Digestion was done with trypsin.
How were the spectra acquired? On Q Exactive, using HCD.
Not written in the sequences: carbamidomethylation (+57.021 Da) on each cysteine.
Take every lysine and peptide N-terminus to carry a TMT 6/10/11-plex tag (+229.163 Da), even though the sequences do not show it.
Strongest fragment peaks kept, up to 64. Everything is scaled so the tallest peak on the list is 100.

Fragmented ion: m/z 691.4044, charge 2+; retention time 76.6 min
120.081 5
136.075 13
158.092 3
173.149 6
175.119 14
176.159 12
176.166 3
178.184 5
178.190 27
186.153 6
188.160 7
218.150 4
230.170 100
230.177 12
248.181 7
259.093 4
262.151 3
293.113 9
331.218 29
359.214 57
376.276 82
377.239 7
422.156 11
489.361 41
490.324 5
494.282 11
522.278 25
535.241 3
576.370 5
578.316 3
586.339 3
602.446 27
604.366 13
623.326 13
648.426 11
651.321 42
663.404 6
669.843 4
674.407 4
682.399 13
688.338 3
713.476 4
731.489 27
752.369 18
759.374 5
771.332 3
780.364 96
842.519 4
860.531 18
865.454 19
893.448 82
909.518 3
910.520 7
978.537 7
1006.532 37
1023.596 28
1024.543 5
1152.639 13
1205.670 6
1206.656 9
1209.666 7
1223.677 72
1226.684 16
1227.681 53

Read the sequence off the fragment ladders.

Converting the precursor at m/z 691.4044 (2+) to neutral mass gives 1380.794 Da.

Series: y; read from: C-terminus; start: water plus a proton (19.018):
y1 376.276: +357.258 = K(+229.16)
y2 489.361: +113.085 = L/I
y3 602.446: +113.085 = L/I
y4 731.489: +129.043 = E
y5 860.531: +129.042 = E
y6 1023.596: +163.065 = Y
From the last y ion to the intact peptide (MH+): 358.21 = E with the terminal +229.16

From the N-terminus, the b series, with one proton (1.007) as its origin:
b1 359.214: +358.207 = E with the terminal +229.16
b2 522.278: +163.064 = Y
b3 651.321: +129.043 = E
b4 780.364: +129.043 = E
b5 893.448: +113.084 = L/I
b6 1006.532: +113.084 = L/I
Remainder from the last b ion to MH+ minus water: 357.26 = K(+229.16)

EYEELIK matches; calculated mass 1380.791 Da. These steps cannot tell L from I.

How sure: 99%
What each peak is: [(136.08, "imm Y"), (230.17, "cleaved tag"), (259.09, "int(EE)"), (293.11, "int(YE)"), (331.22, "a(1)"), (359.21, "b(1)"), (376.28, "y(1)"), (422.16, "int(YEE)"), (489.36, "y(2)"), (494.28, "a(2)"), (522.28, "b(2)"), (535.24, "int(YEEL)"), (602.45, "y(3)"), (623.33, "a(3)"), (651.32, "b(3)"), (682.40, "prec-H2O^2"), (713.48, "y(4)-H2O"), (731.49, "y(4)"), (752.37, "a(4)"), (780.36, "b(4)"), (842.52, "y(5)-H2O"), (860.53, "y(5)"), (865.45, "a(5)"), (893.45, "b(5)"), (978.54, "a(6)"), (1006.53, "b(6)"), (1023.60, "y(6)")]